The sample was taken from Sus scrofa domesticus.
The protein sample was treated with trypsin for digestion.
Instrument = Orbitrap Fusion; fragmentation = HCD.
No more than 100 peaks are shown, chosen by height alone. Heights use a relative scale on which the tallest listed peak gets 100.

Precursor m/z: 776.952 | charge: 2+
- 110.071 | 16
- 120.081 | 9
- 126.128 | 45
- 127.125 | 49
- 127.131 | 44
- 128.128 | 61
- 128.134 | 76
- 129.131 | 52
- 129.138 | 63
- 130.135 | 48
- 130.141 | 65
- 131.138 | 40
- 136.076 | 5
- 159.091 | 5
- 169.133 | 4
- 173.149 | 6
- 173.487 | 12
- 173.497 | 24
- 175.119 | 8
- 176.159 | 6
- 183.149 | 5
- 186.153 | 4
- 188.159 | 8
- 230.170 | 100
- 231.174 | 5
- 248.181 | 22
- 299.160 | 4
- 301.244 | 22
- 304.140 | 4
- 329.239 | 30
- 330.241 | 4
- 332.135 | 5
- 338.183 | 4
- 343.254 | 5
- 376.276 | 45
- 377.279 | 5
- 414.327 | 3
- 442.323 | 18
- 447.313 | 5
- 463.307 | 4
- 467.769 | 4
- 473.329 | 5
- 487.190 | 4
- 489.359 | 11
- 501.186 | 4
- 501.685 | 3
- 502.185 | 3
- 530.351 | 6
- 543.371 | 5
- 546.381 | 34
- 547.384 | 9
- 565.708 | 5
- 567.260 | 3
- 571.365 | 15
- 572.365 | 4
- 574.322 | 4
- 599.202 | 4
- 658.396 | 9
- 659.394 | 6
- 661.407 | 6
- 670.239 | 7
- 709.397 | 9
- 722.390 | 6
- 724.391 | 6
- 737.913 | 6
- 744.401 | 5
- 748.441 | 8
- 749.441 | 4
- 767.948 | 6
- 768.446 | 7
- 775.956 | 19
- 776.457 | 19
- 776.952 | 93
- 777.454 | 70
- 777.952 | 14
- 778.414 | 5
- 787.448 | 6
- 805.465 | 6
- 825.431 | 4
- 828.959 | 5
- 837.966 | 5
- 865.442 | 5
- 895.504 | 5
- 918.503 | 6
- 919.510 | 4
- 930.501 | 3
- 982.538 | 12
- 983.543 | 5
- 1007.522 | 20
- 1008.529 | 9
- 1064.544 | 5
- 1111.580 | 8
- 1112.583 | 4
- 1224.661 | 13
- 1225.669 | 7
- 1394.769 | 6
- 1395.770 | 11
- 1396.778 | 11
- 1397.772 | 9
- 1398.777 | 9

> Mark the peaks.
376.276  y1 +K(tmt)
489.359  y2 +L
546.381  y3 +G
661.407  y4 +D
748.441  y5 +S
895.504  y6 +F
982.538  y7 +S
1111.580  y8 +Q(deam)
1224.661  y9 +L
329.239  b1 +(tmt)-V
442.323  b2 +L
571.365  b3 +Q(deam)
658.396  b4 +S
805.465  b5 +F
1007.522  b7 +SD
1064.544  b8 +G
787.448  b5-H2O
301.244  a1
414.327  a2
543.371  a3
767.948  p-H2O++
768.446  p-NH3++
776.952  p++
120.081  imm F
230.170  cleaved tag
126.128  reporter ion
127.125  reporter ion
127.131  reporter ion
128.128  reporter ion
128.134  reporter ion
129.131  reporter ion
129.138  reporter ion
130.135  reporter ion
130.141  reporter ion
131.138  reporter ion
231.174  cleaved tag iso1
330.241  b1 iso1
377.279  y1 iso1
547.384  y3 iso1
572.365  b3 iso1
659.394  b4 iso1
749.441  y5 iso1
777.454  p++ iso1
777.952  p++ iso2
983.543  y7 iso1
1008.529  b7 iso1
1112.583  y8 iso1
1225.669  y9 iso1

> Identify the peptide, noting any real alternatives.
  (tmt)-VLQ(deam)SFSDGLK(tmt) - 99%

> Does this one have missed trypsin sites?
The peptide contains none.